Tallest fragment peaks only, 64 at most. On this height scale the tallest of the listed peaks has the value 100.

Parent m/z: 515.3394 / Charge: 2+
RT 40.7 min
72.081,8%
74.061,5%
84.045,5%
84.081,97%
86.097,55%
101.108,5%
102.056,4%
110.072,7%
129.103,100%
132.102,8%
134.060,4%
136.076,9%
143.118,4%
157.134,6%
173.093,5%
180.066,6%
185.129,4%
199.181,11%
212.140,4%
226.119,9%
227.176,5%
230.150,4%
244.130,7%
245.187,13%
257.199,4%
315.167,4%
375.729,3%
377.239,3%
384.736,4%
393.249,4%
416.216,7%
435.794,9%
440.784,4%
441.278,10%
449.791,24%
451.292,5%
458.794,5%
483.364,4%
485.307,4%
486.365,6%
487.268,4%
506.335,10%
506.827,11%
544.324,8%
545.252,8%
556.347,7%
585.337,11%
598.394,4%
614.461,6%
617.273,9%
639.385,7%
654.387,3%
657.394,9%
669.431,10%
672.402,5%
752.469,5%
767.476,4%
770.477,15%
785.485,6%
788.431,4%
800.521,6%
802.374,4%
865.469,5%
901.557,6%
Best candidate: KTADKKLLL
Certainty: confident, 99%
Alternatives: none
Mods: none
Formula: C47H88N12O13
Monoisotopic mass: 1028.6594 Da
Precursor mass error: +4.7 ppm
Bond coverage: 7 of 8
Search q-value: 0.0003
Protein: Ubiquitin-like modifier-activating enzyme ATG7 (ATG7, O95352)
Protein positions: 97-105
Order taken from the database: A3-D4
Peak identities:
132.102: y(1)
245.187: y(2)
486.365: y(4)
614.461: y(5)
800.521: y(7)
901.557: y(8)
451.292: y(8)²⁺
230.150: b(2)
416.216: b(4)
672.402: b(6)
785.485: b(7)
393.249: b(7)²⁺
449.791: b(8)²⁺
227.176: y(2)-H2O
212.140: b(2)-H2O
654.387: b(6)-H2O
767.476: b(7)-H2O
384.736: b(7)-NH3²⁺
440.784: b(8)-H2O²⁺
441.278: b(8)-NH3²⁺
101.108: a(1)
506.335: p-H2O²⁺
506.827: p-NH3²⁺
315.167: internal-ADK
483.364: internal-KKLL
485.307: internal-DKKL
74.061: imm. T
84.081: imm. K-NH3
86.097: imm. L/I

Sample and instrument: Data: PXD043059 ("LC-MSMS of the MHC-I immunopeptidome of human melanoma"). Sample species: Homo sapiens. Experimental condition: extract: MHC class I immunoprecipitated peptides. Enzyme: none (no digestion step). The peptides were measured on orbitrap.